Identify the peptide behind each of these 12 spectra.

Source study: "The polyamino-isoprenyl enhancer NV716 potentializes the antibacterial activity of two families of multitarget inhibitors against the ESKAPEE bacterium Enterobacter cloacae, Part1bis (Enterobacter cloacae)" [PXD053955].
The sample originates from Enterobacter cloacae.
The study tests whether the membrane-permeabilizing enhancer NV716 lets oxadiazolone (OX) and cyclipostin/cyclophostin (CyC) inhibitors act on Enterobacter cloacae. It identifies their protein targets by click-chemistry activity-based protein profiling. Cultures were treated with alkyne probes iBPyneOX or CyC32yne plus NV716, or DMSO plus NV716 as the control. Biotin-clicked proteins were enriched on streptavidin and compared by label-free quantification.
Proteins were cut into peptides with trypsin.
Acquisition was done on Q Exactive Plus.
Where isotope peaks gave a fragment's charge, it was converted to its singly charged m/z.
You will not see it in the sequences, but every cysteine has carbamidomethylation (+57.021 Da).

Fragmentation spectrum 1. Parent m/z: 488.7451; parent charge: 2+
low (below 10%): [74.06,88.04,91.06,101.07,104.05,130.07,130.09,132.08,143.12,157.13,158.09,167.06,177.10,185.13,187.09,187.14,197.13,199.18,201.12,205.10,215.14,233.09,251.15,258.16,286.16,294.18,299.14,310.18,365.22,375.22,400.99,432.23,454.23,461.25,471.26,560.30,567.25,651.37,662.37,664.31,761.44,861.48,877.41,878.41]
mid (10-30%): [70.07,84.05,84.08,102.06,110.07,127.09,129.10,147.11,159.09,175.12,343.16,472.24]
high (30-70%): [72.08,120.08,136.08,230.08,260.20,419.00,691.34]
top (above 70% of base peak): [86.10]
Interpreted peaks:
* 72.08 = imm V
* 84.05 = imm Q-NH3
* 101.07 = imm Q
* 104.05 = imm M
* 158.09 = y1-NH3
* 159.09 = imm W
* 175.12 = y1
* 258.16 = a2
* 286.16 = b2
* 432.23 = y3
* 560.30 = y4
* 691.34 = y5
* 877.41 = y6
Top hit: VWMQWAR
Confidence: confident, 98%
Modified residues: none
Theoretical neutral mass: 975.4749 Da

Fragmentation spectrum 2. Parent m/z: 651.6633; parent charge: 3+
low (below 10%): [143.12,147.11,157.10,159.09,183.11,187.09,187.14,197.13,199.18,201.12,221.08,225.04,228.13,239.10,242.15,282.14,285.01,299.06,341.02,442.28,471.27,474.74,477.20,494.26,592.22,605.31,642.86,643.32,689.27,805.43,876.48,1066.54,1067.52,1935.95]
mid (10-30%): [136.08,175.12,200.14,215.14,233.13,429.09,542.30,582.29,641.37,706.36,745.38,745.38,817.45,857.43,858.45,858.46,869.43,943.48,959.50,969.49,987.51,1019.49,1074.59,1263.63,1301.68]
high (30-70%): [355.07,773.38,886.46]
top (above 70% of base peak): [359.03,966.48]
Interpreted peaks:
* 136.08 = imm Y
* 147.11 = y1
* 159.09 = imm W
* 187.09 = b2-H2O
* 474.74 = y8-H2O^2
* 477.20 = int PYTD
* 494.26 = b8^2
* 582.29 = y10-NH3^2
* 605.31 = y5
* 706.36 = y6
* 745.38 = a6
* 773.38 = b6
* 858.46 = a7
* 869.43 = y7
* 886.46 = b7
* 966.48 = y8
* 969.49 = b8-H2O
* 987.51 = b8
Top hit: FGREPWLTPYTDETLK
Confidence: probable, 90%
Modified residues: none
Theoretical neutral mass: 1951.9680 Da

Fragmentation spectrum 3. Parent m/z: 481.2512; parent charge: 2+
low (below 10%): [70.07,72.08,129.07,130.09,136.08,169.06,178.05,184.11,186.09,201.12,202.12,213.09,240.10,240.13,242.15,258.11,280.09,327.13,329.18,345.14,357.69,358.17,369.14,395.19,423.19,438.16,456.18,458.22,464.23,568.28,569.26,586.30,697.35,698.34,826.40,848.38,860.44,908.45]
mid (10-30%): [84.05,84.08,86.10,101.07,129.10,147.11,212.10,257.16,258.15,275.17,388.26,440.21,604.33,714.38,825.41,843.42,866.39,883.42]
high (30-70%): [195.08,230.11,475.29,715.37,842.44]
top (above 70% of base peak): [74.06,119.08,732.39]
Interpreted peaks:
* 74.06 = a1
* 84.05 = imm E-H2O
* 84.08 = imm K-NH3
* 86.10 = imm L/I
* 101.07 = imm Q
* 129.10 = y1-H2O
* 130.09 = y1-NH3
* 147.11 = y1
* 201.12 = int SL
* 202.12 = a2
* 212.10 = b2-H2O
* 213.09 = b2-NH3
* 230.11 = b2
* 240.10 = int QE-H2O
* 242.15 = int LQ
* 257.16 = y2-H2O
* 258.11 = int QE
* 258.15 = y2-NH3
* 275.17 = y2
* 327.13 = int QES-H2O
* 329.18 = int SLQ
* 345.14 = int QES
* 357.69 = y6-H2O^2
* 358.17 = b3
* 388.26 = y3
* 458.22 = int QESL
* 475.29 = y4
* 604.33 = y5
* 714.38 = y6-H2O
* 715.37 = y6-NH3
* 732.39 = y6
* 842.44 = y7-H2O
* 843.42 = y7-NH3
* 860.44 = y7
Top hit: TQQESLQK
Confidence: confident, 99%
Modified residues: none
Theoretical neutral mass: 960.4876 Da

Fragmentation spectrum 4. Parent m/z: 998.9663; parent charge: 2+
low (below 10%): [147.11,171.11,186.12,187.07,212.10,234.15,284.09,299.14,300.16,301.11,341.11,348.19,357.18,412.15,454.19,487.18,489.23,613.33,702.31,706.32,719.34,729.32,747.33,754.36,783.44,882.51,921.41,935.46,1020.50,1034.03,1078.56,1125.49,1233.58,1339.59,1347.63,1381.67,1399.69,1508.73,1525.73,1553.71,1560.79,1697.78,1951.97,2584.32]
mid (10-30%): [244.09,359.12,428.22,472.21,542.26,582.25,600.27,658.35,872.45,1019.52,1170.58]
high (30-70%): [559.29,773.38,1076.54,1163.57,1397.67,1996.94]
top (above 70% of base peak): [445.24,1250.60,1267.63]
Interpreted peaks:
* 147.11 = y1
* 171.11 = b2
* 187.07 = int GE
* 212.10 = int NP
* 234.15 = y2
* 244.09 = int DQ
* 299.14 = int PNS
* 300.16 = b3
* 301.11 = int GDQ
* 348.19 = y3
* 357.18 = b4
* 359.12 = int GEGD
* 428.22 = y4-NH3
* 445.24 = y4
* 454.19 = b5-H2O
* 472.21 = b5
* 542.26 = y5-NH3
* 559.29 = y5
* 600.27 = b6
* 658.35 = y6
* 719.34 = a7
* 729.32 = b7-H2O
* 747.33 = b7
* 754.36 = y14-H2O^2
* 773.38 = y7
* 872.45 = y8
* 921.41 = b9
* 1019.52 = y9
* 1076.54 = y10
* 1125.49 = b11
* 1163.57 = y11
* 1233.58 = y12-NH3
* 1250.60 = y12
* 1339.59 = b13
* 1397.67 = y13
* 1525.73 = y14
* 1697.78 = y16
* 1996.94 = precursor
Top hit: IGEGDQFSSGFVDVNPNSK
Confidence: confident, 99%
Modified residues: none
Theoretical neutral mass: 1995.9174 Da

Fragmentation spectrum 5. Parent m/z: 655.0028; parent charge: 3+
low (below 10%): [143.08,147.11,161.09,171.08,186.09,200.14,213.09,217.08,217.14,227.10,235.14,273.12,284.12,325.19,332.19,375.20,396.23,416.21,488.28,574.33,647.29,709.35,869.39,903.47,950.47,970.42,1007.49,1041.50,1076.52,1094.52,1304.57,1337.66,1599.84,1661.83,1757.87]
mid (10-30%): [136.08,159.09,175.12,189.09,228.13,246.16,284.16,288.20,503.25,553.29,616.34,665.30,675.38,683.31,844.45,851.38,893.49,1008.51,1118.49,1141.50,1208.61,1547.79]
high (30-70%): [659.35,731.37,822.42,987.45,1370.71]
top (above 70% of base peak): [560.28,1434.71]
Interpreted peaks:
* 147.11 = y1
* 161.09 = a2
* 171.08 = b2-H2O
* 189.09 = b2
* 200.14 = y2-H2O
* 284.16 = b3-H2O
* 325.19 = int NLP
* 416.21 = b4
* 709.35 = y13-NH3^2
* 903.47 = y8
* 1208.61 = y11
* 1337.66 = y12
* 1370.71 = y13-CH4SO
* 1434.71 = y13
* 1547.79 = y14
* 1661.83 = y15
Top hit: STLNLPETGFPM[Oxidation]RGDLAK
Confidence: probable, 90%
Modified residues: oxidation on M12
Theoretical neutral mass: 1961.9881 Da
From protein: Isoleucine--tRNA ligase (ileS, A0A7H8U9I7)
Position in protein: 6-23
Protein's organism: Enterobacter cloacae

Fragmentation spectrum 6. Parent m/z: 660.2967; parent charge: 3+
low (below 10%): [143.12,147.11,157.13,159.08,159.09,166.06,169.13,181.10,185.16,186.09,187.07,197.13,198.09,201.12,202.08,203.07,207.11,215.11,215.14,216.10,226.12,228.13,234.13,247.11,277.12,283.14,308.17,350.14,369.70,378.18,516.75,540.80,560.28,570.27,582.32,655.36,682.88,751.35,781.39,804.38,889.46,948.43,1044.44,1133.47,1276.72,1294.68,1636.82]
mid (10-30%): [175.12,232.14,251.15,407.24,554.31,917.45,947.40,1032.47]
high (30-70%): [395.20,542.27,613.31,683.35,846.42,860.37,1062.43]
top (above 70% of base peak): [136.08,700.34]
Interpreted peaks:
* 136.08 = imm Y
* 159.08 = int SA
* 175.12 = y1
* 187.07 = int AD
* 203.07 = int DS
* 215.11 = y2-NH3
* 232.14 = y2
* 251.15 = b2
* 277.12 = int FE
* 308.17 = b3
* 350.14 = int YAD
* 378.18 = y3-NH3
* 395.20 = y3
* 407.24 = b4
* 516.75 = b9^2
* 542.27 = y4
* 554.31 = b5
* 613.31 = y5
* 655.36 = a6
* 683.35 = b6
* 700.34 = y6
* 846.42 = b7
* 860.37 = y7
* 889.46 = a8
* 917.45 = b8
* 947.40 = y8
* 1032.47 = b9
* 1062.43 = y9
* 1133.47 = y10
Top hit: IHGVFEYADSCSAFYGR
Confidence: confident, 99%
Modified residues: only the fixed ones
Theoretical neutral mass: 1977.8679 Da
From protein: ornithine decarboxylase (speF, A0A7H8UJ80)
Position in protein: 78-94
Protein's organism: Enterobacter cloacae

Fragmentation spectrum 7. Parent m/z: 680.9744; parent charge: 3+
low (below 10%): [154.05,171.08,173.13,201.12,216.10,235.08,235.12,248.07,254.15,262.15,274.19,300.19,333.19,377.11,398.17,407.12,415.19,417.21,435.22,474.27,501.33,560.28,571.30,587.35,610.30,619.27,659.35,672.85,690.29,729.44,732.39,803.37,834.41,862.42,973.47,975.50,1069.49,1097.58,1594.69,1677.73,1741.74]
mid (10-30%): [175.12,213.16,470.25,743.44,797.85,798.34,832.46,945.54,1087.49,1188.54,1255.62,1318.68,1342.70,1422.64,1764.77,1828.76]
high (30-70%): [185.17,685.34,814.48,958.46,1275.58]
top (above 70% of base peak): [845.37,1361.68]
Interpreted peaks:
* 173.13 = int LS-CO
* 175.12 = y1
* 185.17 = a2
* 201.12 = int LS
* 213.16 = b2
* 216.10 = int GGT
* 235.08 = int SM[Oxidation]
* 262.15 = y2
* 300.19 = b3
* 333.19 = y3
* 470.25 = y4
* 685.34 = y7
* 797.85 = y15^2
* 845.37 = y8
* 958.46 = y9
* 1069.49 = y10-H2O
* 1087.49 = y10
* 1188.54 = y11
* 1275.58 = y12
* 1422.64 = y13
* 1594.69 = y15
* 1677.73 = y16-CH4SO
* 1741.74 = y16
* 1764.77 = y17-CH4SO
* 1828.76 = y17
Top hit: VLSM[Oxidation]GDFSTELCGGTHASR
Confidence: confident, 99%
Modified residues: oxidation on M4
Theoretical neutral mass: 2039.9041 Da

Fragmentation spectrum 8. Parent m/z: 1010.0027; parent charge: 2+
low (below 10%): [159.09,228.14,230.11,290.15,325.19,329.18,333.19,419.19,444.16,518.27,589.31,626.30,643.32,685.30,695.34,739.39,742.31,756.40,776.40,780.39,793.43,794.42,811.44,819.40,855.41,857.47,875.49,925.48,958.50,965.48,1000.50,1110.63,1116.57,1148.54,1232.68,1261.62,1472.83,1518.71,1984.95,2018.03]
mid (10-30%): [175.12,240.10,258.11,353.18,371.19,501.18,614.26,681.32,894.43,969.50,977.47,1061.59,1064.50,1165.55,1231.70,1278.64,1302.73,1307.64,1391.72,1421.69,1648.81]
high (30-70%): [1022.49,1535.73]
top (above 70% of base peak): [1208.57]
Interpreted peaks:
* 159.09 = imm W
* 175.12 = y1
* 228.14 = int LN
* 230.11 = a2
* 240.10 = b2-H2O
* 258.11 = b2
* 290.15 = y2
* 353.18 = b3-H2O
* 371.19 = b3
* 419.19 = y3
* 681.32 = y5
* 695.34 = b6-NH3
* 780.39 = y6
* 793.43 = b7-H2O
* 811.44 = b7
* 894.43 = y7
* 965.48 = y8
* 1022.49 = y9
* 1208.57 = y10
* 1307.64 = y11
* 1421.69 = y12
* 1518.71 = y13-NH3
* 1535.73 = y13
* 1648.81 = y14
Top hit: EQLLNNVWGANVYVEDR
Confidence: confident, 99%
Modified residues: none
Theoretical neutral mass: 2017.9858 Da
From protein: Phosphate regulon transcriptional regulatory protein PhoB (phoB, A0A7H8UK57)
Position in protein: 177-193
Protein's organism: Enterobacter cloacae

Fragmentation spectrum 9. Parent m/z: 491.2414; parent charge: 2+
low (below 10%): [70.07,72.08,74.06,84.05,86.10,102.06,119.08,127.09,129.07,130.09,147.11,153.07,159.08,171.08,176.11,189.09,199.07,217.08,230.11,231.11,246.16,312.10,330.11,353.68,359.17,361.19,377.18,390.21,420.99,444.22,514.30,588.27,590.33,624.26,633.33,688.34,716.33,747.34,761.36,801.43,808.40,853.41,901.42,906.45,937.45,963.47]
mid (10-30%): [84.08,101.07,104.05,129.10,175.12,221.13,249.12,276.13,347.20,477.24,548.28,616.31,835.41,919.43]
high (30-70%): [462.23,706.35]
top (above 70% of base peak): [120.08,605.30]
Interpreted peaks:
* 74.06 = imm T
* 84.05 = imm Q-NH3
* 101.07 = a2
* 120.08 = imm F
* 129.07 = b2
* 159.08 = int TG
* 175.12 = y1
* 221.13 = int FT-CO
* 230.11 = int TGA
* 231.11 = int FT-H2O
* 249.12 = int FT
* 276.13 = b3
* 353.68 = y7^2
* 359.17 = b4-H2O
* 377.18 = b4
* 390.21 = y3
* 477.24 = y4
* 548.28 = y5
* 588.27 = y6-NH3
* 605.30 = y6
* 688.34 = y7-H2O
* 706.35 = y7
* 835.41 = y8-H2O
* 853.41 = y8
* 906.45 = y9-H2O
Top hit: GAFTGASSQR
Confidence: confident, 99%
Modified residues: none
Theoretical neutral mass: 980.4676 Da

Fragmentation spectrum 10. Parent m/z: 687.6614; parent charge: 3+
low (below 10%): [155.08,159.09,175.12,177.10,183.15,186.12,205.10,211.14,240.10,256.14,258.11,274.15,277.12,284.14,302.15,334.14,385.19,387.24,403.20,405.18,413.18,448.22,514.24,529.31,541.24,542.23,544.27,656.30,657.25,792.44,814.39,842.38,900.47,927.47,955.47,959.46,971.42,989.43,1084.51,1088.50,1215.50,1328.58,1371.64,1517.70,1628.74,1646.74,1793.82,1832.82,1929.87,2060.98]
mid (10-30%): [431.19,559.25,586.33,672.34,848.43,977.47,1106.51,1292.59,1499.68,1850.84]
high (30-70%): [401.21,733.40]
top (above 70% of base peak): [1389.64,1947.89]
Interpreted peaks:
* 155.08 = int PG
* 159.09 = imm W
* 175.12 = y1
* 177.10 = int GF-CO
* 183.15 = a2
* 186.12 = int GK
* 205.10 = int GF
* 211.14 = b2
* 240.10 = int EQ-H2O
* 256.14 = int PW-CO
* 258.11 = int EQ
* 277.12 = int FE
* 284.14 = int PW
* 302.15 = int PGF
* 334.14 = int GFE
* 401.21 = y3
* 405.18 = int FEQ
* 413.18 = int PWE
* 431.19 = int PGFE
* 448.22 = int DFGK
* 529.31 = y4
* 541.24 = int EQPW
* 542.23 = int PWEE
* 559.25 = int PGFEQ
* 586.33 = y5
* 656.30 = int PGFEQP
* 657.25 = int PWEED
* 672.34 = b6
* 733.40 = y6
* 848.43 = y7
* 927.47 = a8
* 955.47 = b8
* 959.46 = y8-H2O
* 977.47 = y8
* 1084.51 = b9
* 1088.50 = y9-H2O
* 1106.51 = y9
* 1292.59 = y10
* 1328.58 = b11
* 1371.64 = y11-H2O
* 1389.64 = y11
* 1499.68 = y12-H2O
* 1517.70 = y12
* 1628.74 = y13-H2O
* 1646.74 = y13
* 1793.82 = y14
* 1832.82 = y15-H2O
* 1850.84 = y15
* 1929.87 = y16-H2O
* 1947.89 = y16
* 2060.98 = precursor
Top hit: IPGFEQPWEEDFGKPER
Confidence: confident, 99%
Modified residues: none
Theoretical neutral mass: 2059.9640 Da

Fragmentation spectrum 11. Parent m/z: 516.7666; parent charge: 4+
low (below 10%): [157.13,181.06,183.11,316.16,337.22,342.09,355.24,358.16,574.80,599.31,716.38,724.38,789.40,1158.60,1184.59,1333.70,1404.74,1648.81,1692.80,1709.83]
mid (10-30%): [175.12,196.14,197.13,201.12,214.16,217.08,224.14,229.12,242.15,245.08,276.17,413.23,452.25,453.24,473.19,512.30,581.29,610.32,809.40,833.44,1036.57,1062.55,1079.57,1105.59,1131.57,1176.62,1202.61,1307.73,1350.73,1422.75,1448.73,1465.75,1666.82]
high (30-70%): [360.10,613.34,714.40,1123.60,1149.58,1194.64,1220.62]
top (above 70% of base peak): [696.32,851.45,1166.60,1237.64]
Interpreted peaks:
* 157.13 = a2
* 175.12 = y1
* 214.16 = a3
* 224.14 = b3-H2O
* 242.15 = b3
* 337.22 = b4-H2O
* 355.24 = b4
* 452.25 = b5-H2O
* 789.40 = y12-NH3^2
* 1105.59 = b10-H2O
* 1123.60 = b10
* 1692.80 = y13-NH3
* 1709.83 = y13
Top hit: LAGLDWRVPDYSTVCRR
Confidence: probable, 90%
Modified residues: only the fixed ones
Theoretical neutral mass: 2063.0371 Da
From protein: IS5 family transposase (A0A8D5Y6S8)
Position in protein: 85-101
Protein's organism: Enterobacter cloacae

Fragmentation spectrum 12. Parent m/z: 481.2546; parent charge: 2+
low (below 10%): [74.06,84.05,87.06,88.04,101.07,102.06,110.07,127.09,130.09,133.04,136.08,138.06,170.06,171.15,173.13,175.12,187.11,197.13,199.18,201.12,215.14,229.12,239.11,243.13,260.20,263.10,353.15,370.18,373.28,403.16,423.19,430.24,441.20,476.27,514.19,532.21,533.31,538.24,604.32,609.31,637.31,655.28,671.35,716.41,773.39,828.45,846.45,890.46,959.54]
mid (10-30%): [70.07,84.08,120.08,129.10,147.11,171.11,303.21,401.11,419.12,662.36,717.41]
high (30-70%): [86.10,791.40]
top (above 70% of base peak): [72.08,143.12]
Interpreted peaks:
* 72.08 = imm V
* 84.05 = imm E-H2O
* 84.08 = imm K-NH3
* 86.10 = imm L/I
* 102.06 = imm E
* 129.10 = y1-H2O
* 130.09 = y1-NH3
* 133.04 = imm C(cam)
* 143.12 = a2
* 147.11 = y1
* 171.11 = b2
* 201.12 = int VE-CO
* 229.12 = int VE
* 260.20 = y2
* 373.28 = y3
* 401.11 = int EEC-H2O
* 403.16 = int ECL
* 419.12 = int EEC
* 532.21 = int EECL
* 533.31 = y4
* 662.36 = y5
* 773.39 = y6-H2O
* 791.40 = y6
* 890.46 = y7
Top hit: AVEECLLK
Confidence: confident, 99%
Modified residues: only the fixed ones
Theoretical neutral mass: 960.4950 Da
From protein: Glycosyltransferase family 4 protein (HWQ14_12965, A0A7H8UG08)
Position in protein: 146-153
Protein's organism: Enterobacter cloacae